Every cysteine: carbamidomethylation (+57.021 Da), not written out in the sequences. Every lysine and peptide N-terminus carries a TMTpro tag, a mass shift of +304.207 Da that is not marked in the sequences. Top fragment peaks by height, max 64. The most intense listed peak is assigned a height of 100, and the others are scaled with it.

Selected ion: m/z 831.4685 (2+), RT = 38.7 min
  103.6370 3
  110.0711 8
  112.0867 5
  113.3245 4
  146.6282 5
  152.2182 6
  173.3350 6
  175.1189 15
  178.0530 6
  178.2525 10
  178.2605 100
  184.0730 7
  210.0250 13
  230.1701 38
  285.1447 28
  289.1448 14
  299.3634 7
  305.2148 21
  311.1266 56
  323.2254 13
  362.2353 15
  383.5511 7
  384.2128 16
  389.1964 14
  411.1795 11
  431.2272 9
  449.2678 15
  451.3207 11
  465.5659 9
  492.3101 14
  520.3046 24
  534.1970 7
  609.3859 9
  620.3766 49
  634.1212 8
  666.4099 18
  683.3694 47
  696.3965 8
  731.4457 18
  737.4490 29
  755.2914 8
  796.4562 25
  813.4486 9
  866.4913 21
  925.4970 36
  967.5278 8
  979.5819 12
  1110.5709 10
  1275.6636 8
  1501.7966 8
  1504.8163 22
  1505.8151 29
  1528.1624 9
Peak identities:
| m/z | ion |
|---|---|
| 451.3207 | y(1) +K |
| 609.3859 | y(3) +GT |
| 666.4099 | y(4) +G |
| 737.4490 | y(5) +A |
| 866.4913 | y(6) +E |
| 979.5819 | y(7) +L |
| 362.2353 | b(1) +G |
| 449.2678 | b(2) +S |
| 520.3046 | b(3) +A |
| 683.3694 | b(4) +Y |
| 796.4562 | b(5) +L |
| 925.4970 | b(6) +E |
| 1110.5709 | b(9) +AGG |
| 492.3101 | a(3) |
| 305.2148 | tag ion |
What it could be:
#1 GSAYLEAGGTK	0.90
Modified residues: only the fixed ones | Formula: C61[13C]14H122N14[15N]4O23 | Theoretical neutral mass: 1660.9281 Da | Precursor mass error: -3.4 ppm | Cleavages seen: 10 of 10 | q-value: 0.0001 | Residues the ladder does not order: none

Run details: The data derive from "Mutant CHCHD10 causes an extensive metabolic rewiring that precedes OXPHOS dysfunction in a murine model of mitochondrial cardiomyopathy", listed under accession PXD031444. Organism(s): Mus musculus. Digestion of the proteins employed trypsin. MS instrument: Orbitrap Fusion Lumos | fragmentation: HCD.